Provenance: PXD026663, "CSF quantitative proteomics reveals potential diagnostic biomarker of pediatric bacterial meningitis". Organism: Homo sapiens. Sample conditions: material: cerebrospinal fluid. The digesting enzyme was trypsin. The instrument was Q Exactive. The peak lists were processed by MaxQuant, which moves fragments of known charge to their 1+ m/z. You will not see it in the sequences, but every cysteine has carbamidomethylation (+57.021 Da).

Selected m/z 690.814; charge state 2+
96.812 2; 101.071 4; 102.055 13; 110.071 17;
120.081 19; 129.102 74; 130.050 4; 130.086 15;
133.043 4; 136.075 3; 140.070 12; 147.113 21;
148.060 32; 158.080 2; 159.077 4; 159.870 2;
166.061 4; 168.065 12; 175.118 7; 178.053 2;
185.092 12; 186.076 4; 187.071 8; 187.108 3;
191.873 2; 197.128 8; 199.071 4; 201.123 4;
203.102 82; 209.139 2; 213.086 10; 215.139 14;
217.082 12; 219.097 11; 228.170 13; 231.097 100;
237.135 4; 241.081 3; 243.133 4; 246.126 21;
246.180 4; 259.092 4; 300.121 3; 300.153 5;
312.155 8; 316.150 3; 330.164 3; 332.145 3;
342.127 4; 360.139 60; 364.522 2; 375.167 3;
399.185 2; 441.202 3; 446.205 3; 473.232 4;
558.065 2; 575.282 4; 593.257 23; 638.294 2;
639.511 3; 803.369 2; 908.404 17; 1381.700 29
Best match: TEEISEVKMDAE (almost certain)
Modifications: none
Elemental formula: C56H93N13O25S
Theoretical neutral mass: 1379.6126 Da
Backbone bonds with an ion: 6 of 11
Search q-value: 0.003
Taxon: Homo sapiens
Measured neutral mass: 1379.613 Da
Termini: one end was not made by the enzyme
Stretches of unproven order: T1-E2, S5-V7, K8-D10
Annotation: 102.06 (Imm-E), 130.05 (y1-H2O), 148.06 (y1), 159.08 (int DA-CO), 187.07 (int DA), 199.07 (int SE-H2O), 201.12 (int IS), 203.10 (a2), 213.09 (b2-H2O), 215.14 (int EI-CO), 217.08 (int SE), 219.10 (y2), 228.17 (int VK), 231.10 (b2), 241.08 (int EE-H2O), 243.13 (int EI), 259.09 (int EE), 312.16 (int EIS-H2O), 316.15 (int SEV), 330.16 (int EIS), 332.15 (a3), 342.13 (b3-H2O), 360.14 (b3), 375.17 (int KMD), 446.21 (int KMDA), 593.26 (y5), 803.37 (y7-H2O), 908.40 (y8)